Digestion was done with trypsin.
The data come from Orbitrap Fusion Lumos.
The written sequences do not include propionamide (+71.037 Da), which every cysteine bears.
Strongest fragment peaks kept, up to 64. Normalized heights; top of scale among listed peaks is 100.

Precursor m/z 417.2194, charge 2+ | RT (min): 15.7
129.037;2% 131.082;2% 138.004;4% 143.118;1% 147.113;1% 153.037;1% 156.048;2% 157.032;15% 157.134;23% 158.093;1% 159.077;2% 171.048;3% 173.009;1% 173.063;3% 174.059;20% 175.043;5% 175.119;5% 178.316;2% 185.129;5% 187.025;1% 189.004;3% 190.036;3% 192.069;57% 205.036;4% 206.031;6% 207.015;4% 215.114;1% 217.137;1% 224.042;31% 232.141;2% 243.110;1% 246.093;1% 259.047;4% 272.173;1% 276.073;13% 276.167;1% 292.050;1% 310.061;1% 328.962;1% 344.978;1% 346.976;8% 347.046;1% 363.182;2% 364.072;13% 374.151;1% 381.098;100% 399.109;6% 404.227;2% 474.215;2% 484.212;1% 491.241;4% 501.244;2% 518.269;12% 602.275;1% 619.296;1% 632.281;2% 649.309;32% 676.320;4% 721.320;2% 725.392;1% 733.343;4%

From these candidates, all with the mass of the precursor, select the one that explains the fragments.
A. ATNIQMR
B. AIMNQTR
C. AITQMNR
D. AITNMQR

Best fit: B
How many b and y ions does each candidate match? 1 for A, 6 for B, 3 for C and 3 for D.

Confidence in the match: very strong
Peak assignments: y1 175.119, y2 276.167, y3 404.227, y4 518.269, y5 649.309, b2 185.129, y1-17 158.093, y4-17 501.244, y5-17 632.281, a2 157.134